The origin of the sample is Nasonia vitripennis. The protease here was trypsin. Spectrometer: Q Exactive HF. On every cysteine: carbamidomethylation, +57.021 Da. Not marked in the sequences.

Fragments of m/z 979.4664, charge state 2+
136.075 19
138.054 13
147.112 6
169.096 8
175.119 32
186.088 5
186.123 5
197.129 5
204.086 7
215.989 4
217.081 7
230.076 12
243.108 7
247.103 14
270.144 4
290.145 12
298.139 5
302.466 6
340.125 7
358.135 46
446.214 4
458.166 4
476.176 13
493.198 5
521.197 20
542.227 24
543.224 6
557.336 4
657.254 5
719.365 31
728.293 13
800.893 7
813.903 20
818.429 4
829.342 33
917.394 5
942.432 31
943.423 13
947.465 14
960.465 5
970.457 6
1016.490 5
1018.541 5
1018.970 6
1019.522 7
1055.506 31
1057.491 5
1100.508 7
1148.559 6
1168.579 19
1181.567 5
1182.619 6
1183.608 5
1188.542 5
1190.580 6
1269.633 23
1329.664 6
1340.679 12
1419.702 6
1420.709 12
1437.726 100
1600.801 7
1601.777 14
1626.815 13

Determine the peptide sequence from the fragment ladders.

The precursor appears at m/z 979.4664 with charge 2+; its neutral mass is 1956.918 Da.

Take water plus a proton (19.018) as the start and read the y series from the C-terminus:
y1 175.119: +156.101 = R
y2 290.145: +115.026 = D
y4 542.227: +252.082 = possibly D + H (order not shown)
y5 657.254: +115.027 = D
y6 728.293: +71.039 = A
y7 829.342: +101.049 = T
y8 942.432: +113.090 = L/I
y9 1055.506: +113.074 = L/I
y10 1168.579: +113.073 = L/I
y11 1269.633: +101.054 = T
y12 1340.679: +71.046 = A
y13 1437.726: +97.047 = P
y14 1600.801: +163.075 = Y
From the last y ion up to MH+: 357.12 = a gap, not read here

b ladder as read from the N-terminus, with a proton (1.007) as the base:
b(n) 230.076: +229.069 = possibly D + N (order not shown)
b(n) 358.135: +128.059 = Q
b(n) 521.197: +163.062 = Y
b(n) 1016.490: +495.293 = a gap, not read here

These steps get as far as <gap 229.069>QYPATLLLTAD<gap 252.082>DR, leaving the gaps open. Each L may be isoleucine.

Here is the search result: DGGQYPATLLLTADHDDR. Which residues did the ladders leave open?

229.069 = DGG (calculated 229.070)
252.082 = HD (calculated 252.086)
Its calculated mass is 1956.918 Da, and the precursor gives 1956.918.

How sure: very high, 99%
What each peak is: 1437.73 y13, 358.14 b4, 829.34 y7, 175.12 y1, 1055.51 y9, 942.43 y8, 719.37 y13 2+, 542.23 y4, 1269.63 y11, 521.20 b5, 136.08 imm. Y, 1168.58 y10, 728.29 y6, 1420.71 y13-NH3, 290.15 y2, 1340.68 y12, 230.08 b3, 169.10 int(PA), 340.13 b4-H2O, 800.89 y14 2+, 1600.80 y14, 243.11 int(GGQ), 1419.70 y13-H2O, 970.46 p-H2O 2+, 1016.49 b10, 186.09 int(GQ), 657.25 y5, 270.14 int(PAT)